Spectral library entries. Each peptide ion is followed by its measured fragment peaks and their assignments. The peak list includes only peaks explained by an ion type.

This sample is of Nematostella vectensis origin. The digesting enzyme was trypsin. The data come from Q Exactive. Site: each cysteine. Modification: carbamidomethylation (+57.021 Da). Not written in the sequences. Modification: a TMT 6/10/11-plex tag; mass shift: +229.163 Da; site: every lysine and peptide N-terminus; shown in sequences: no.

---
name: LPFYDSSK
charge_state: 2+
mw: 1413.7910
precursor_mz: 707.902
mz: [120.080, 136.075, 217.133, 230.169, 245.127, 315.258, 343.253, 376.274, 408.191, 440.305, 463.305, 523.215, 536.776, 550.337, 559.378, 587.373, 665.364, 698.893, 722.437, 750.433, 828.425, 865.461, 952.491, 975.493, 1054.538, 1072.545]
intensity: [2, 3, 8, 100, 8, 39, 53, 11, 2, 2, 7, 3, 2, 25, 1, 3, 10, 1, 1, 2, 13, 7, 1, 6, 3, 59]
annotation: ["F immonium", "Y immonium", "PF-CO internal", "whole tag", "PF internal", "a1", "b1", "y1", "PFY internal", "b2", "y2", "PFYD internal", "y7 2+", "y3", "a3", "b3", "y4", "prec-H2O 2+", "a4", "b4", "y5", "b5", "b6", "y6", "y7-H2O", "y7"]
ID confidence: 99%

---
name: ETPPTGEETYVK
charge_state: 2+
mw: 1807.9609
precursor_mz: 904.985
mz: [136.075, 171.112, 199.107, 230.169, 331.216, 359.211, 376.274, 432.264, 442.246, 460.258, 475.341, 482.223, 539.298, 611.264, 626.832, 638.404, 666.351, 739.451, 755.410, 868.492, 895.983, 941.468, 997.532, 1054.558, 1070.507, 1155.604, 1171.557, 1252.658, 1334.624, 1349.709, 1450.752]
intensity: [9, 4, 3, 95, 14, 47, 45, 18, 3, 52, 16, 6, 3, 4, 5, 10, 3, 14, 4, 9, 12, 4, 4, 10, 5, 7, 4, 19, 6, 100, 10]
annotation: ["Y immonium", "TP-CO internal", "TP internal", "whole tag", "a1", "b1", "y1", "a2", "b2-H2O", "b2", "y2", "PPTGE internal", "b3-H2O", "PPTGEE internal", "y9 2+", "y3", "y10-H2O 2+", "y4", "b5", "y5", "prec-H2O 2+", "b7", "y6", "y7", "b8", "y8", "b9", "y9", "b10", "y10", "y11"]
ID confidence: 99%

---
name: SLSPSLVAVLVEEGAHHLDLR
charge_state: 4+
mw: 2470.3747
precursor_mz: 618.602
mz: [102.054, 110.071, 143.117, 167.081, 171.112, 175.118, 185.091, 185.164, 201.122, 213.159, 229.117, 230.169, 241.081, 251.149, 259.091, 266.123, 270.180, 275.123, 288.202, 298.102, 312.227, 316.112, 317.201, 358.160, 366.175, 383.264, 402.289, 403.228, 430.285, 489.321, 499.306, 503.234, 516.312, 517.316, 596.358, 614.368, 653.370, 673.405, 683.390, 701.400, 786.488, 790.428, 796.473, 814.484, 861.465, 885.561, 895.541, 913.551, 918.486, 956.594, 966.578, 984.588, 1029.518, 1047.529, 1083.653, 1158.560, 1176.571, 1257.627, 1275.638, 1370.710, 1388.722, 1487.790, 1558.827, 1657.896]
intensity: [2, 11, 16, 6, 25, 15, 2, 28, 6, 22, 6, 3, 1, 1, 2, 1, 7, 2, 100, 1, 2, 1, 4, 2, 2, 4, 2, 7, 8, 2, 8, 4, 8, 31, 2, 2, 20, 7, 55, 51, 14, 18, 26, 67, 5, 2, 2, 22, 20, 2, 1, 15, 5, 17, 2, 9, 24, 1, 24, 2, 15, 6, 6, 1]
annotation: ["E immonium", "H immonium", "VA-CO internal", "SP-H2O internal", "VA internal", "y1", "SP internal", "LV-CO internal", "LS internal", "LV internal", "VE internal", "whole tag", "EE-H2O internal", "HL internal", "EE internal", "GAH internal", "VAV internal", "HH internal", "y2", "EEG-H2O internal", "VLV internal", "EEG internal", "b1", "VEE internal", "HLD internal", "LVAV internal", "a2", "y3", "b2", "a3", "b3-H2O", "HHLD internal", "y4", "b3", "b4-H2O", "b4", "y5", "a5", "b5-H2O", "b5", "a6", "y6", "b6-H2O", "b6", "y7", "a7", "b7-H2O", "b7", "y8", "a8", "b8-H2O", "b8", "y9-H2O", "y9", "b9", "y10-H2O", "y10", "y11-H2O", "y11", "y12-H2O", "y12", "y13", "y14", "y15"]
ID confidence: 99%

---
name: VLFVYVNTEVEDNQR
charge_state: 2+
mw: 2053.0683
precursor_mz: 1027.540
mz: [101.071, 102.055, 112.087, 120.081, 136.075, 157.108, 158.092, 175.118, 198.087, 216.097, 230.169, 233.164, 235.143, 243.108, 261.159, 263.138, 286.150, 301.242, 303.176, 329.237, 345.138, 360.226, 400.192, 410.203, 414.326, 417.219, 442.321, 444.205, 515.218, 532.245, 561.394, 589.388, 660.461, 661.282, 688.456, 760.354, 823.523, 851.519, 889.396, 950.587, 990.441, 1064.632, 1087.465, 1104.487, 1147.661, 1165.677, 1203.556, 1294.721, 1349.595, 1366.618, 1465.682, 1612.755, 1725.834]
intensity: [2, 1, 4, 4, 7, 2, 5, 24, 2, 3, 100, 2, 2, 2, 5, 2, 5, 45, 5, 74, 2, 3, 9, 2, 7, 61, 59, 1, 2, 13, 9, 54, 5, 3, 34, 10, 3, 22, 3, 10, 4, 3, 3, 10, 1, 2, 9, 2, 2, 15, 7, 7, 5]
annotation: ["Q immonium", "E immonium", "R-NH3 immonium", "F immonium", "Y immonium", "y1-H2O", "y1-NH3", "y1", "NT-H2O internal", "NT internal", "whole tag", "LF-CO internal", "VY-CO internal", "NQ internal", "LF internal", "VY internal", "y2-NH3", "a1", "y2", "b1", "NTE internal", "LFV internal", "y3-NH3", "FVY internal", "a2", "y3", "b2", "VNTE internal", "y4-NH3", "y4", "a3", "b3", "a4", "y5", "b4", "y6", "a5", "b5", "y7", "b6", "y8", "b7", "y9-NH3", "y9", "b8-H2O", "b8", "y10", "b9", "y11-NH3", "y11", "y12", "y13", "y14"]
ID confidence: 99%

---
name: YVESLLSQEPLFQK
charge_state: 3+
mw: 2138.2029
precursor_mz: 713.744
mz: [101.071, 102.055, 120.081, 136.075, 183.112, 183.149, 198.087, 201.123, 211.144, 216.097, 230.113, 230.170, 233.164, 240.097, 258.108, 261.159, 276.134, 311.171, 329.181, 345.140, 358.212, 365.237, 376.275, 393.233, 464.306, 486.272, 486.325, 487.307, 492.301, 504.333, 593.350, 621.343, 634.372, 651.401, 680.380, 690.365, 708.375, 764.485, 793.464, 803.448, 821.458, 861.537, 906.547, 934.542, 972.571, 990.581, 993.578, 1003.563, 1021.575, 1131.623, 1149.632, 1205.670, 1250.672, 1260.663, 1278.675]
intensity: [12, 6, 22, 10, 3, 42, 3, 5, 30, 27, 2, 43, 4, 4, 13, 2, 3, 2, 2, 10, 6, 2, 47, 11, 3, 3, 5, 12, 12, 52, 2, 22, 3, 77, 3, 21, 63, 18, 14, 23, 89, 100, 5, 38, 4, 6, 2, 16, 14, 6, 5, 2, 2, 2, 14]
annotation: ["Q immonium", "E immonium", "F immonium", "Y immonium", "SL-H2O internal", "PL-CO internal", "SQ-H2O internal", "SL internal", "PL internal", "SQ internal", "QE-CO internal", "whole tag", "LF-CO internal", "QE-H2O internal", "QE internal", "LF internal", "FQ internal", "LSQ-H2O internal", "LSQ internal", "SQE internal", "PLF internal", "a1", "y1", "b1", "a2", "PLFQ internal", "y2-H2O", "y2-NH3", "b2", "y2", "a3", "b3", "y3-NH3", "y3", "a4", "b4-H2O", "b4", "y4", "a5", "b5-H2O", "b5", "y5", "a6", "b6", "y6-H2O", "y6", "a7", "b7-H2O", "b7", "b8-H2O", "b8", "y8", "a9", "b9-H2O", "b9"]
ID confidence: 99%

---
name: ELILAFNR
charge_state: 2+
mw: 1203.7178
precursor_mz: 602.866
mz: [112.087, 120.081, 157.108, 158.092, 175.118, 185.128, 191.117, 199.180, 219.112, 227.175, 230.170, 262.118, 272.134, 289.161, 298.212, 331.217, 333.155, 340.259, 359.212, 411.296, 419.203, 436.229, 444.301, 446.239, 472.296, 507.266, 557.385, 585.380, 593.861, 594.352, 620.350, 670.469, 698.463, 716.406, 733.433, 741.504, 769.500, 829.492, 846.517, 888.574, 916.567]
intensity: [24, 100, 4, 22, 93, 3, 7, 5, 7, 9, 65, 11, 38, 11, 3, 29, 3, 4, 67, 3, 17, 9, 15, 2, 68, 18, 13, 99, 8, 24, 31, 4, 98, 2, 26, 5, 87, 4, 45, 6, 14]
annotation: ["R-NH3 immonium", "F immonium", "y1-H2O", "y1-NH3", "y1", "LA internal", "AF-CO internal", "LI-CO internal", "AF internal", "LI internal", "whole tag", "FN internal", "y2-NH3", "y2", "ILA internal", "a1", "AFN internal", "LIL internal", "b1", "LILA internal", "y3-NH3", "y3", "a2", "LAFN internal", "b2", "y4", "a3", "b3", "prec-H2O 2+", "prec-NH3 2+", "y5", "a4", "b4", "y6-NH3", "y6", "a5", "b5", "y7-NH3", "y7", "a6", "b6"]
ID confidence: 99%